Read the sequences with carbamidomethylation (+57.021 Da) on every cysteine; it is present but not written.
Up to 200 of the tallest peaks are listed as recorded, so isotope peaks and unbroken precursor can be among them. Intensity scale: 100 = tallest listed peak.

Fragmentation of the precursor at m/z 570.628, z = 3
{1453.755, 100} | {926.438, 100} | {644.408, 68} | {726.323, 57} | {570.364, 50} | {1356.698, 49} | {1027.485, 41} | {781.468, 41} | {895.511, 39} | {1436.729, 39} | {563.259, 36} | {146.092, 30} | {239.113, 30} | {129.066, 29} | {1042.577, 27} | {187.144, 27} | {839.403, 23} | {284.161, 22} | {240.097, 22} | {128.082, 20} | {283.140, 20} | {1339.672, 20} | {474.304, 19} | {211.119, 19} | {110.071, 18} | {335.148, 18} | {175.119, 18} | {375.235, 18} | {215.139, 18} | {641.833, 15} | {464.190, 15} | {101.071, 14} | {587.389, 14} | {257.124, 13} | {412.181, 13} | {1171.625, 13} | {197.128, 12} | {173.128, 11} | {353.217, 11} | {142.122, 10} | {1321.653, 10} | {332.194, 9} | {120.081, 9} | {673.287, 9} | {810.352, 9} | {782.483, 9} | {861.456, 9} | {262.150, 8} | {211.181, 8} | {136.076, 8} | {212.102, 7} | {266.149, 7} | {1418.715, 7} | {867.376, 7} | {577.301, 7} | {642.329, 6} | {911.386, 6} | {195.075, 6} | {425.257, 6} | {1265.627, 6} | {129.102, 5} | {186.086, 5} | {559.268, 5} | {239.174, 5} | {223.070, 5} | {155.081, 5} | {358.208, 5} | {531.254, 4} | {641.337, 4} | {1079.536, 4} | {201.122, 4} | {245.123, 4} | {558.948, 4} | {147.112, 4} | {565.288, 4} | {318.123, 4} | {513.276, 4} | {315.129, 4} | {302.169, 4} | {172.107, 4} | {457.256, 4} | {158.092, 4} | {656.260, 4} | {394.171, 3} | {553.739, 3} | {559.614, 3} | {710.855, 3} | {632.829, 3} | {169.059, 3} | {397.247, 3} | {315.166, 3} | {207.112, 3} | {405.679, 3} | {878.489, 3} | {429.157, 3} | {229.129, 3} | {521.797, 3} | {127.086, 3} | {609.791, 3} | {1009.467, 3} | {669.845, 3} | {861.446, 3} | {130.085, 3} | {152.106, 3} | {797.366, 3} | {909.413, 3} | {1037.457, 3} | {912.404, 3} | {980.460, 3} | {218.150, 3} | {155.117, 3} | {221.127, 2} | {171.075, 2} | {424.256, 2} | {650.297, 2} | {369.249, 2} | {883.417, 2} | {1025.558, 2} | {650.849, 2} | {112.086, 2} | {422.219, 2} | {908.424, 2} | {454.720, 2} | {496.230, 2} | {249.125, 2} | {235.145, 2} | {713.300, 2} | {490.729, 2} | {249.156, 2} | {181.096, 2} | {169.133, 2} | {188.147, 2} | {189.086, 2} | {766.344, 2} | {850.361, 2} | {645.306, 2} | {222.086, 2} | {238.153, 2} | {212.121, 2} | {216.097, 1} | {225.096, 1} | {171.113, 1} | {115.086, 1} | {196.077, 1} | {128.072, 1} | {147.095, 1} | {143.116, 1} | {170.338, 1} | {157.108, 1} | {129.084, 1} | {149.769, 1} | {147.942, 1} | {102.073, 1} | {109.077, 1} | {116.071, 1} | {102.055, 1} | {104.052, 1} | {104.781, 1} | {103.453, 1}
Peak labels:
  101.071 a1
  102.055 E immonium
  102.073 a1 M+1
  110.071 H immonium
  112.086 R-NH3 immonium
  120.081 F immonium
  127.086 int(PG-CO)
  143.116 int(GL-CO)
  155.081 int(PG)
  157.108 y1-H2O
  158.092 y1-NH3
  171.113 int(GL)
  173.128 int(LS-CO)
  175.119 y1
  186.086 int(GQ)
  201.122 int(LS)
  229.129 a2
  239.113 b2-H2O
  240.097 b2-NH3
  245.123 y2-NH3
  257.124 b2
  262.150 y2
  283.140 int(QPG)
  315.129 int(GQE)
  358.208 y3-NH3
  375.235 y3
  394.171 b4-NH3
  412.181 int(PGQE)
  474.304 y4
  513.276 y9-NH3^2
  521.797 y9^2
  553.739 b10-NH3^2
  587.389 y5
  609.791 b11-H2O^2
  641.337 y11-H2O^2
  641.833 y11-NH3^2
  644.408 y6
  669.845 y12-H2O^2
  781.468 y7
  878.489 y8-NH3
  895.511 y8
  1025.558 y9-NH3
  1042.577 y9
  1171.625 y10
  1339.672 y12-NH3
  1356.698 y12
  1436.729 y13-NH3
  1453.755 y13
Interpretation: QQPGQEFNHGLVLSR
Chance of being right: 99%
Modified residues: none
Monoisotopic mass: 1708.8645 Da
Bond coverage: 12 of 14
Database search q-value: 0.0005
Observed mass: 1708.862 Da
Order not fixed by the main ion series: G4-Q5

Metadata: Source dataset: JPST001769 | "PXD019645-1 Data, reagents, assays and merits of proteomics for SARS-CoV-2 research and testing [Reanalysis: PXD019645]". Protease: trypsin. Mass spectrometer used: Orbitrap Fusion Lumos.